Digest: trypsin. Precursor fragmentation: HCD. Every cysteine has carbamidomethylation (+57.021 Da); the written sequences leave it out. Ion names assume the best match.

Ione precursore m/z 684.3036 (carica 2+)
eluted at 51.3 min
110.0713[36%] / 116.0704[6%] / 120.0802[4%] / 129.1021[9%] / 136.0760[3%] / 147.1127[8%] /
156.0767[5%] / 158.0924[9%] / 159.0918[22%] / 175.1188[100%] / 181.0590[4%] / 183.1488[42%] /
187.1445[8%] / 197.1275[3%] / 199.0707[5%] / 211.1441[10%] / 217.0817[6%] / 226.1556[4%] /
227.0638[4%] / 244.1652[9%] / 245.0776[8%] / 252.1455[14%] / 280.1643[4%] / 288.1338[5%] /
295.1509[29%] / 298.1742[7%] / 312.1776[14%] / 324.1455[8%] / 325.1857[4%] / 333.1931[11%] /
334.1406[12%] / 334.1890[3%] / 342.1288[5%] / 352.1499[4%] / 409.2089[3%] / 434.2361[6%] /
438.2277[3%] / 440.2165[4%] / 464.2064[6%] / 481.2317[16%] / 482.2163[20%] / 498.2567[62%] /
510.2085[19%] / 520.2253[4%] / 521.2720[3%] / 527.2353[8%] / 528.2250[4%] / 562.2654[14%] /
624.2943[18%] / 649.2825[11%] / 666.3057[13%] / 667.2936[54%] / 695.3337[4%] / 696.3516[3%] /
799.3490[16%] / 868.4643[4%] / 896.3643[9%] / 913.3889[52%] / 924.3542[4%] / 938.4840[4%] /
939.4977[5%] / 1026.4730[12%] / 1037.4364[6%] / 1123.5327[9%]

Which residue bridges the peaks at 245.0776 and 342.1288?
The gap amounts to 97.0512; the matching residue is proline (P) at residue mass 97.0528.

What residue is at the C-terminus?
The residue is arginine (R).

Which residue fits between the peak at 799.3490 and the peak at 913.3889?
Difference 114.0399, in line with asparagine (N) (residue mass 114.0429).

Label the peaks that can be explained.
110.0713 immonium H
158.0924 y1-NH3
159.0918 immonium W
175.1188 y1
183.1488 int. PI-CO
211.1441 int. PI
217.0817 a2
227.0638 b2-H2O
245.0776 b2
295.1509 y2-NH3
312.1776 y2
324.1455 int. WH
325.1857 int. PIN
342.1288 b3
440.2165 int. DPIN
481.2317 y3-NH3
498.2567 y3
510.2085 int. GEWH
562.2654 y9^2
666.3057 y5-H2O
667.2936 y5-NH3
799.3490 y6
896.3643 y7-NH3
913.3889 y7
1026.4730 y8
1123.5327 y9

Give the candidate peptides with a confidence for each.
EDPINDGEWHR
Assignment confidence: 0.99

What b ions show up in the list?
b2 and b3.

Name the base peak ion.
You are looking at y1 at m/z 175.1188, which corresponds to the last residue (R), charge 1+.

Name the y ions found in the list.
y1, y2, y3, y6, y7, y8 and y9.

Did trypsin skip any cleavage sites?
None.